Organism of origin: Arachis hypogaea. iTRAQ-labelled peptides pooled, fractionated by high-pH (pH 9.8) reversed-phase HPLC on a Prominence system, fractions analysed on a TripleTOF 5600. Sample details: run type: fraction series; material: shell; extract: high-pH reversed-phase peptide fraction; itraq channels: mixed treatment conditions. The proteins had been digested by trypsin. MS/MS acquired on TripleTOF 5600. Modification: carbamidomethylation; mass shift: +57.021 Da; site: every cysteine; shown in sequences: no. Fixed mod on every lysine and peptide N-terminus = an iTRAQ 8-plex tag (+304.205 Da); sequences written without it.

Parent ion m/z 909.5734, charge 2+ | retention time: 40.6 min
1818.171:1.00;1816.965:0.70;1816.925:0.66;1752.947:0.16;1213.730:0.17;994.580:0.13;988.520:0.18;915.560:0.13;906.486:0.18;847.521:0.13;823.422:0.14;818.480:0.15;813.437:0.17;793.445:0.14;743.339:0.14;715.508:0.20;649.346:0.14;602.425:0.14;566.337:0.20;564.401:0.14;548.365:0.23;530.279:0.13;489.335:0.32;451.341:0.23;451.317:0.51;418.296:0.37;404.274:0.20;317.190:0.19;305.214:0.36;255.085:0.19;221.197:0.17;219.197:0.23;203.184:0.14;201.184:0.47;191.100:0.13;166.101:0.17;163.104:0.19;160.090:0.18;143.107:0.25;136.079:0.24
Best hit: IALLQQIEGPK
ID confidence: confident, 99%
Modifications: only the fixed ones
Theoretical neutral mass: 1817.1236 Da
Intensity explained: 25%
Backbone bonds with an ion: 8 of 10
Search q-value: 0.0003
Measured neutral mass: 1817.132 Da
Peak identities:
1818.171:1.00 ?;1816.965:0.70 ?;1816.925:0.66 ?;1752.947:0.16 ?;1213.730:0.17 b8;994.580:0.13 ?;988.520:0.18 ?;915.560:0.13 ?;906.486:0.18 ?;847.521:0.13 y5;823.422:0.14 ?;818.480:0.15 ?;813.437:0.17 ?;793.445:0.14 ?;743.339:0.14 ?;715.508:0.20 b4;649.346:0.14 ?;602.425:0.14 b3;566.337:0.20 ?;564.401:0.14 ?;548.365:0.23 y2;530.279:0.13 ?;489.335:0.32 b2;451.341:0.23 ?;451.317:0.51 y1;418.296:0.37 b1;404.274:0.20 ?;317.190:0.19 ?;305.214:0.36 intact tag;255.085:0.19 ?;221.197:0.17 ?;219.197:0.23 ?;203.184:0.14 ?;201.184:0.47 ?;191.100:0.13 ?;166.101:0.17 ?;163.104:0.19 ?;160.090:0.18 ?;143.107:0.25 ?;136.079:0.24 ?